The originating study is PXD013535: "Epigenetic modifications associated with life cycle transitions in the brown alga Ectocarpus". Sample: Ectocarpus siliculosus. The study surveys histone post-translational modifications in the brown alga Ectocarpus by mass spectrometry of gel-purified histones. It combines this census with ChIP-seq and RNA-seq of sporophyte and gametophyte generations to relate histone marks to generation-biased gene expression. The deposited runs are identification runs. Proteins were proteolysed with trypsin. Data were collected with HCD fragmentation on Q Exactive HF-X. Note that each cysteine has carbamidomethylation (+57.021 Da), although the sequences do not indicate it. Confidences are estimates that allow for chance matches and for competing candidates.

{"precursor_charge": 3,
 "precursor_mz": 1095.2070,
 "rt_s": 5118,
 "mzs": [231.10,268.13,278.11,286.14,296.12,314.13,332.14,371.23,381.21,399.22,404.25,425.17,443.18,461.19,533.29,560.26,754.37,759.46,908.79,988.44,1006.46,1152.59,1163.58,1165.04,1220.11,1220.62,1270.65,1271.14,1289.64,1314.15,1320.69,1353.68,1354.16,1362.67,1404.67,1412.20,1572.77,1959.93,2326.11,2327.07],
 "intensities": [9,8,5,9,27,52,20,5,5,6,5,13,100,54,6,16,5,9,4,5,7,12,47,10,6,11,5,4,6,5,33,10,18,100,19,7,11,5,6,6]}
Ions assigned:
m/z 404.25: y3 +KEK
m/z 533.29: y4 +E
m/z 759.46: y6 +LI
m/z 1152.59: y9 +MFD
m/z 1320.69: y11 +PA
m/z 1572.77: y13 +HD
m/z 2326.11: y21
m/z 1163.58: y21++
m/z 1220.11: y22++ +L
m/z 1270.65: y23++ +T
m/z 1314.15: y24++ +S
m/z 1362.67: y25++ +P
m/z 1412.20: y26++ +V
m/z 231.10: b2 +[Acetyl]-ST
m/z 332.14: b3 +T
m/z 461.19: b4 +E
m/z 560.26: b5 +V
m/z 371.23: y6-H2O++
m/z 1353.68: y25-H2O++
m/z 1354.16: y25-NH3++
m/z 314.13: b3-H2O
m/z 443.18: b4-H2O
m/z 268.13: internal-PST-H2O
m/z 286.14: internal-PST
m/z 399.22: internal-PSTL
m/z 1220.62: y22++ isotope
Leading candidate: [Acetyl]-STTEVPSTLPGNVSLADHDPAMFDLIEKEK
Certainty: high
PTMs: acetylation on the N-terminus
Precursor error: +0.8 ppm
Protein match: Serine hydroxymethyltransferase (SHMT2, D8LFD6)
Residues: 2-31
Protein's organism: Ectocarpus siliculosus